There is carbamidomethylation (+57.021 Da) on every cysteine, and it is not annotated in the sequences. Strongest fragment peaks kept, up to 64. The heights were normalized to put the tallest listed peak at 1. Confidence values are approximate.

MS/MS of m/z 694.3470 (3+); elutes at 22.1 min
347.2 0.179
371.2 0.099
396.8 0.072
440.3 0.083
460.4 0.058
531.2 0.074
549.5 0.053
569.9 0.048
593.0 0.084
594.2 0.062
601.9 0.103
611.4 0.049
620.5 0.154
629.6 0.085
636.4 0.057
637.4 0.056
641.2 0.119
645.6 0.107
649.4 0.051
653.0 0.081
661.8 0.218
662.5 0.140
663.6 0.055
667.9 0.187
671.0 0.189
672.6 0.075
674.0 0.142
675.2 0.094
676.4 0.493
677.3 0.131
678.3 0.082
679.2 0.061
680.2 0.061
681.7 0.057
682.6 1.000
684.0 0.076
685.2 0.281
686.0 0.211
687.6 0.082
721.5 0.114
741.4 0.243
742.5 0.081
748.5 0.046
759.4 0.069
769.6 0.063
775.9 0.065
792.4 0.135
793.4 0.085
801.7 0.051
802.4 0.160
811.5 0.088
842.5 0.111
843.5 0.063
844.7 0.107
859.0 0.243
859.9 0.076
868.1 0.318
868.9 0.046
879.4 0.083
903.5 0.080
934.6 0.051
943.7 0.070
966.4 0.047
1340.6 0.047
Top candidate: HGASPNEVSSN(deam)GTTPLAIATR [0.95]
PTMs: deamidation on N11
Explained intensity: 53%
Cleavages seen: 11 of 20
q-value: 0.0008
Source protein: Ankyrin-1 (ANK1, A0A3Q2H0W2)
Protein's organism: Equus caballus
Order not fixed by the main ion series: H1-N6, E7-V8, N11-G12, P15-L16, T20-R21
Assigned peaks:
347.2 0.179 y(3)
371.2 0.099 y(7)++
396.8 0.072 b(8)++
440.3 0.083 b(9)++
460.4 0.058 y(4)
531.2 0.074 y(5)
549.5 0.053 ?
569.9 0.048 b(12)++
593.0 0.084 y(12)-H2O++
594.2 0.062 ?
601.9 0.103 y(12)++
611.4 0.049 b(13)-H2O++
620.5 0.154 b(13)++
629.6 0.085 ?
636.4 0.057 y(13)-H2O++
637.4 0.056 ?
641.2 0.119 ?
645.6 0.107 y(13)++
649.4 0.051 ?
653.0 0.081 ?
661.8 0.218 b(14)-H2O++
662.5 0.140 ?
663.6 0.055 ?
667.9 0.187 ?
671.0 0.189 b(14)++
672.6 0.075 ?
674.0 0.142 ?
675.2 0.094 ?
676.4 0.493 b(7)-NH3
677.3 0.131 b(7)-NH3 M+1
678.3 0.082 ?
679.2 0.061 ?
680.2 0.061 ?
681.7 0.057 ?
682.6 1.000 ?
684.0 0.076 ?
685.2 0.281 ?
686.0 0.211 ?
687.6 0.082 ?
721.5 0.114 ?
741.4 0.243 y(7)
742.5 0.081 y(7) M+1
748.5 0.046 ?
759.4 0.069 y(15)++
769.6 0.063 ?
775.9 0.065 b(16)++
792.4 0.135 b(8)
793.4 0.085 b(8) M+1
801.7 0.051 ?
802.4 0.160 b(17)-H2O++
811.5 0.088 b(17)++
842.5 0.111 y(8)
843.5 0.063 y(8) M+1
844.7 0.107 ?
859.0 0.243 b(18)-H2O++
859.9 0.076 ?
868.1 0.318 b(18)++
868.9 0.046 ?
879.4 0.083 b(9)
903.5 0.080 b(19)++
934.6 0.051 ?
943.7 0.070 y(9)
966.4 0.047 b(10)
1340.6 0.047 b(14)

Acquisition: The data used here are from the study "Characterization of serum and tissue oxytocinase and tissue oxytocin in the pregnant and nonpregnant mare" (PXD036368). Organism of origin: Equus caballus. The sample was digested using trypsin. Run on Orbitrap Fusion. The fragment scans are low resolution (about ±0.5 m/z).